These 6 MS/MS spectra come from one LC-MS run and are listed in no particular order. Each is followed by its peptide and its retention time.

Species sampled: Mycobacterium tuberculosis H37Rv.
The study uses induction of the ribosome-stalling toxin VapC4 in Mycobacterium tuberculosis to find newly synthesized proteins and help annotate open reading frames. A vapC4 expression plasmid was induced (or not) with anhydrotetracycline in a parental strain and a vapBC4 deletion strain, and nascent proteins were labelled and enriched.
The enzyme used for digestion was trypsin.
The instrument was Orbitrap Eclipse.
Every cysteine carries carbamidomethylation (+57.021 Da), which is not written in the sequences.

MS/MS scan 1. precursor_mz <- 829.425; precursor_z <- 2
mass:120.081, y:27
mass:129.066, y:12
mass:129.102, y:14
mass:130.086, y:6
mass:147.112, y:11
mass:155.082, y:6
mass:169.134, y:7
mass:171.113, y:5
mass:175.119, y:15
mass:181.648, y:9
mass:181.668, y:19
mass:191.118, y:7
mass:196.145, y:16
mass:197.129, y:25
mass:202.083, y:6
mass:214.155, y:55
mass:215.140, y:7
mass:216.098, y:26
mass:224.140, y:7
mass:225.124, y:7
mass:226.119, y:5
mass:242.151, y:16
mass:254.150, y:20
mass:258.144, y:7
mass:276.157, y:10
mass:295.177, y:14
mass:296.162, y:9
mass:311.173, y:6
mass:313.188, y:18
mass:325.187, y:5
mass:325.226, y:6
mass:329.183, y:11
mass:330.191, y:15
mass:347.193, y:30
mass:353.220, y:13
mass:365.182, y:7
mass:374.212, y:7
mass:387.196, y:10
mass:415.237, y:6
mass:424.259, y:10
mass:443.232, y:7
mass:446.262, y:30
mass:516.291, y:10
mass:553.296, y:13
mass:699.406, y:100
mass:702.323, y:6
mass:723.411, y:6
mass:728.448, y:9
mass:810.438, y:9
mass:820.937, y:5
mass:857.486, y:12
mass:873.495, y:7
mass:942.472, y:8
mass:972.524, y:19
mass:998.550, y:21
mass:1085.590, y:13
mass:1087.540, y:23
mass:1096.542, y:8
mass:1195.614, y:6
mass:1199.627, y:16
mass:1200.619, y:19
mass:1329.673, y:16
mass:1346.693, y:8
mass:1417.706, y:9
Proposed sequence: TNIEIDDELVAAAQR
Conf.: confident
Close rivals: nothing close
Fragment assignments: 175.119 y1, 374.212 y3, 516.291 y5, 728.448 y7, 857.486 y8, 972.524 y9, 1087.540 y10, 1200.619 y11, 1329.673 y12, 216.098 b2, 329.183 b3, 311.173 b3-H2O, 553.296 b5-H2O
Probably co-isolated: QIAFNSGLEPGVVAEK (2+, m/z 829.94): 147.112 y1, 242.151 b2, 276.157 y2, 313.188 b3, 347.193 y3, 446.262 y4, 699.406 y7, 998.550 y10, 1085.590 y11, 1199.627 y12, 1346.693 y13
Eluted at 88.8 min

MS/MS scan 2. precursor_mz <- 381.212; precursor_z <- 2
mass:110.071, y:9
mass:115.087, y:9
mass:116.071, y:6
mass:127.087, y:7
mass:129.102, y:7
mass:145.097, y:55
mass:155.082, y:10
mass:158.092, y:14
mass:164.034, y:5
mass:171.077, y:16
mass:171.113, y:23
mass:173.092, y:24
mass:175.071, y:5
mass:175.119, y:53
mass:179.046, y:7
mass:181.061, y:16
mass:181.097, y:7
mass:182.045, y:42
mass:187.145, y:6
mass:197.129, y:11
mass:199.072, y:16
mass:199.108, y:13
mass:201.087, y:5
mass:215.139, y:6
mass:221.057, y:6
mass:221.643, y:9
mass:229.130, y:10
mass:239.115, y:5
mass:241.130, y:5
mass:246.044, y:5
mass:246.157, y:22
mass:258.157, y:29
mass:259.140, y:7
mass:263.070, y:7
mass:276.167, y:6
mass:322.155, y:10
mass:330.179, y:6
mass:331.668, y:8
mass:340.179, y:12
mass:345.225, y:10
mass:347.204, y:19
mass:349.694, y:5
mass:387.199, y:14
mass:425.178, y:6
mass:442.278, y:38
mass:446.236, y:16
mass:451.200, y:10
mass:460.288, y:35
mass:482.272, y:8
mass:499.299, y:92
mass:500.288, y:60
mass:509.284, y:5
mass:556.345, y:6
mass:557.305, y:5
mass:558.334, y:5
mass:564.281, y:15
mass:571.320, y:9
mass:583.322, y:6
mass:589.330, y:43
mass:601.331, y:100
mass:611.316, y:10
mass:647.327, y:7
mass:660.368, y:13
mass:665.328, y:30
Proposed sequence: TAELATR
Conf.: confident
Close rivals: nothing close
Fragment assignments: 175.119 y1, 276.167 y2, 347.204 y3, 460.288 y4, 589.330 y5, 660.368 y6, 173.092 b2, 158.092 y1-NH3, 258.157 y2-H2O, 259.140 y2-NH3, 330.179 y3-NH3, 442.278 y4-H2O, 221.643 y4-H2O++, 571.320 y5-H2O, 155.082 b2-H2O, 145.097 a2
Eluted at 24.5 min

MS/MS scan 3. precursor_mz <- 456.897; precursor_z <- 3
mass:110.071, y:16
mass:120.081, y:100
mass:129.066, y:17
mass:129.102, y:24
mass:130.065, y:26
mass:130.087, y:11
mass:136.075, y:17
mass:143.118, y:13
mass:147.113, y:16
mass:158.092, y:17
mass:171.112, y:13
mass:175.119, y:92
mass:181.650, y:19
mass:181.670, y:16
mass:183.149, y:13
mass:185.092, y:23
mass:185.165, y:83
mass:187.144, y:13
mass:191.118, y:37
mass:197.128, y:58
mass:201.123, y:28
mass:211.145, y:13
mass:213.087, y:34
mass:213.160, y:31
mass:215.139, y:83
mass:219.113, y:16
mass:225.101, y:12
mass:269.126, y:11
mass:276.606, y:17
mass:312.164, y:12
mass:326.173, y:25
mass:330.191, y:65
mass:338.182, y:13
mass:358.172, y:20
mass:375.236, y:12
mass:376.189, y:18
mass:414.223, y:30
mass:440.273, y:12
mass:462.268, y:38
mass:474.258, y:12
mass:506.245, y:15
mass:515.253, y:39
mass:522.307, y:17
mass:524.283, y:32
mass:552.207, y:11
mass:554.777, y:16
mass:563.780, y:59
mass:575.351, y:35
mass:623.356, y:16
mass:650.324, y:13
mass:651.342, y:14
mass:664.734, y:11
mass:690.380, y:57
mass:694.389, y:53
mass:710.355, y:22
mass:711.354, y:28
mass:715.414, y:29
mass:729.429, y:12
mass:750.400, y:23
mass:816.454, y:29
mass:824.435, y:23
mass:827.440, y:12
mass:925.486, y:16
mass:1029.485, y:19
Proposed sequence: EIPDSHDLSSLR
Conf.: confident
Close rivals: nothing close
Fragment assignments: 175.119 y1, 375.236 y3, 462.268 y4, 575.351 y5, 690.380 y6, 827.440 y7, 414.223 y7++, 515.253 y9++, 563.780 y10++, 376.189 y10+++, 158.092 y1-NH3, 506.245 y9-H2O++, 554.777 y10-H2O++, 215.139 a2, 326.173 int(IPD), 552.207 int(PDSHD), 110.071 Imm-H
Eluted at 72.3 min

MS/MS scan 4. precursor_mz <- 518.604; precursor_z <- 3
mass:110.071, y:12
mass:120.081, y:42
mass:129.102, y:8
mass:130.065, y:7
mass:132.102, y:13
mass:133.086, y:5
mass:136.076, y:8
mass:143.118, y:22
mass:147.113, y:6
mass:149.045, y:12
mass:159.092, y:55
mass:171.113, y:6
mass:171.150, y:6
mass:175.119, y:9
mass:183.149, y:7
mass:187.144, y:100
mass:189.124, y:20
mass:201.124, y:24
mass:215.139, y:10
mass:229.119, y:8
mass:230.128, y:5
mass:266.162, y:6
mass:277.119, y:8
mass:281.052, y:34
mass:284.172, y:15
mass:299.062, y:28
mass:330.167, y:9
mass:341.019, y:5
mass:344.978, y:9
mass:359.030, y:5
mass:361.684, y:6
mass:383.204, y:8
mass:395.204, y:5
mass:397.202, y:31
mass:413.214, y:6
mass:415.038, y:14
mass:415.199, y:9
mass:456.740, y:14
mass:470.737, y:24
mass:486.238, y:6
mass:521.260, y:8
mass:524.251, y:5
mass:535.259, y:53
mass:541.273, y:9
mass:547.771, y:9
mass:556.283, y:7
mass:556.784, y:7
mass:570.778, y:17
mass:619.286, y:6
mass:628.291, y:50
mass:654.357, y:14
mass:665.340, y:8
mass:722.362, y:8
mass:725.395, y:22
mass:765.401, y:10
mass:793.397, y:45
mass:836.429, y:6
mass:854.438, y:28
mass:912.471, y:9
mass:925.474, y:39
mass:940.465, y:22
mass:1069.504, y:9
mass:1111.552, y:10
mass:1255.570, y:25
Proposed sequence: TLDLWAEALQEHK
Conf.: confident
Close rivals: nothing close
Fragment assignments: 147.113 y1, 284.172 y2, 413.214 y3, 541.273 y4, 654.357 y5, 725.395 y6, 854.438 y7, 925.474 y8, 1111.552 y9, 556.283 y9++, 215.139 b2, 330.167 b3, 129.102 y1-H2O, 266.162 y2-H2O, 395.204 y3-H2O, 524.251 y4-NH3, 836.429 y7-H2O, 547.771 y9-NH3++, 187.144 a2, 415.199 int(DLW), 486.238 int(DLWA), 110.071 Imm-H, 159.092 Imm-W, 556.784 y9++ 13C
Probably co-isolated: HRLEEGAFEADLGL (3+, m/z 519.60): 132.102 y1, 189.124 y2, 665.340 b5, 722.362 b6, 793.397 b7, 940.465 b8, 1069.504 b9, 1255.570 b11
Eluted at 104.0 min

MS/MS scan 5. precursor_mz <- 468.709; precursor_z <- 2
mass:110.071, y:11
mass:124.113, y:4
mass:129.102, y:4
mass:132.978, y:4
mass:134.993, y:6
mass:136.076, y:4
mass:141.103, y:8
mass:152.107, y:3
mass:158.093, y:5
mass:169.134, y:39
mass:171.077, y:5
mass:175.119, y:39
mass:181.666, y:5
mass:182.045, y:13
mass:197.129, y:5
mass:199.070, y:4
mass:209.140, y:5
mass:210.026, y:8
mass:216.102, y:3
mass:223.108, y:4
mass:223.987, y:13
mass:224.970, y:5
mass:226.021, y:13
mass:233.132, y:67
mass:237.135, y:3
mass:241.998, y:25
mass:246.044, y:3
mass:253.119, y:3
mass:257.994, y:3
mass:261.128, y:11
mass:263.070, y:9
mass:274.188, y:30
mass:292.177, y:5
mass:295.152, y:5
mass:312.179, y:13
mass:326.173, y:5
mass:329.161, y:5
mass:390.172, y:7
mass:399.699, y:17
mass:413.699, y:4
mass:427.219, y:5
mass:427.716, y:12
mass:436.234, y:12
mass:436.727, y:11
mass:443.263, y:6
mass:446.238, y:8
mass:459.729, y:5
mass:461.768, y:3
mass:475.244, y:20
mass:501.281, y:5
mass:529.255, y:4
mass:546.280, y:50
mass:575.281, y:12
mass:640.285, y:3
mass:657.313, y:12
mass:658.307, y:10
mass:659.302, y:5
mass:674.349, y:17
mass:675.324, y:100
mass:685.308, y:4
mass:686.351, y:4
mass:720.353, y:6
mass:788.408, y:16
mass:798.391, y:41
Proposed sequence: DM[+15.9949]VEGDVR
Conf.: confident
Close rivals: nothing close
Fragment assignments: 175.119 y1, 274.188 y2, 446.238 y4, 575.281 y5, 674.349 y6, 263.070 b2, 158.093 y1-NH3, 329.161 y6-NH3++, 199.070 b2-CH4SO
Probably co-isolated: M[+15.9949]IEAYHR (2+, m/z 468.22): 261.128 b2, 312.179 y2, 390.172 b3, 475.244 y3, 546.280 y4, 675.324 y5, 788.408 y6
Eluted at 25.8 min

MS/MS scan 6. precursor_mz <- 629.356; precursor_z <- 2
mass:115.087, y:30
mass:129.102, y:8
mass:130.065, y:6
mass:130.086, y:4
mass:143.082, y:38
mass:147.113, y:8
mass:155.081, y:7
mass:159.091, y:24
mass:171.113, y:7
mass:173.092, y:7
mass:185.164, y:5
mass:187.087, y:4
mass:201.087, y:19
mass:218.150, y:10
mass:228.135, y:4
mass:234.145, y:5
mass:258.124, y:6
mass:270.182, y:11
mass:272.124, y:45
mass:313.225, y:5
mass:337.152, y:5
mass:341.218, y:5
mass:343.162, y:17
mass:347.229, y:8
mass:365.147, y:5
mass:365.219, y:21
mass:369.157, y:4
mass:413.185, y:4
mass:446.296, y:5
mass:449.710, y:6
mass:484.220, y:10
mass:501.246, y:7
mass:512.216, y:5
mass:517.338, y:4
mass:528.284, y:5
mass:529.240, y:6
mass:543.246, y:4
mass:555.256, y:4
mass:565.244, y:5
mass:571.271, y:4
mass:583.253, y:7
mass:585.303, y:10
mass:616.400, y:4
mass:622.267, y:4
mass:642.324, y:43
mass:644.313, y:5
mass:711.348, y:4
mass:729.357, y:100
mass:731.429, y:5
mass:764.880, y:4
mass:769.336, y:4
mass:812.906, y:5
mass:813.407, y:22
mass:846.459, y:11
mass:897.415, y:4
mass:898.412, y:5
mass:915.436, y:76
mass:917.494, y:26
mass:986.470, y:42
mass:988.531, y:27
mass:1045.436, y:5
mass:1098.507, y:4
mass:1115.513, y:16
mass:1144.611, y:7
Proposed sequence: LGVAADDVAVISK
Conf.: confident
Close rivals: nothing close
Fragment assignments: 147.113 y1, 234.145 y2, 347.229 y3, 446.296 y4, 517.338 y5, 616.400 y6, 731.429 y7, 846.459 y8, 917.494 y9, 988.531 y10, 1144.611 y12, 171.113 b2, 270.182 b3, 341.218 b4, 129.102 y1-H2O, 130.086 y1-NH3, 313.225 a4
Probably co-isolated: AAEAWSGGYFAK (2+, m/z 629.30): 143.082 b2, 218.150 y2, 272.124 b3, 343.162 b4, 365.219 y3, 528.284 y4, 529.240 b5, 585.303 y5, 642.324 y6, 729.357 y7, 915.436 y8, 986.470 y9, 1115.513 y10
Eluted at 73.7 min